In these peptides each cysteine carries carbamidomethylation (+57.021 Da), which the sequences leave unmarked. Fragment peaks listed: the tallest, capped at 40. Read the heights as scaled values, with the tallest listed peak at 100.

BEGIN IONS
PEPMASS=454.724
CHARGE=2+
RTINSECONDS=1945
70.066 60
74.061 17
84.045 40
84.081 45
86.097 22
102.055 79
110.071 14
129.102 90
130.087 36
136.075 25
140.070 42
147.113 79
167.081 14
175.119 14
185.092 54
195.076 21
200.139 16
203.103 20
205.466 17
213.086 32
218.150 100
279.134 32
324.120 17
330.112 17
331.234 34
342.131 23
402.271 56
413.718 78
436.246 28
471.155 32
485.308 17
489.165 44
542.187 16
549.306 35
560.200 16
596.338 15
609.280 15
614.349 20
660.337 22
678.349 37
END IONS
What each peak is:
  147.113 y1
  218.150 y2
  331.234 y3
  402.271 y4
  549.306 y5
  678.349 y6
  129.102 y1-H2O
  130.087 y1-NH3
  200.139 y2-H2O
  485.308 y5-CH4SO
  614.349 y6-CH4SO
  660.337 y6-H2O
  213.086 b2-H2O
  342.131 b3-H2O
  489.165 b4-H2O
  560.200 b5-H2O
  102.055 a1
  203.103 a2
  74.061 imm. T
  84.045 imm. E-H2O
  84.081 imm. K-NH3
  86.097 imm. L/I
Call: ETEM[Oxidation]ALAK 99%
Calculated mass: 907.4321 Da
Share of listed intensity explained: 63%
Bonds covered: 6 of 7
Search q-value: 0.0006
Source protein: Microtubule-associated protein 4 (MAP4, P27816)
Position in protein: 255-262
Species: Homo sapiens
Observed mass: 907.433 Da
Residues the ladder does not order: E1-T2

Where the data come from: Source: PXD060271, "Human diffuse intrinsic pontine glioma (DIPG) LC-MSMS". Organism: Homo sapiens. Proteins were cut into peptides with trypsin. Acquisition: HCD on Q Exactive HF.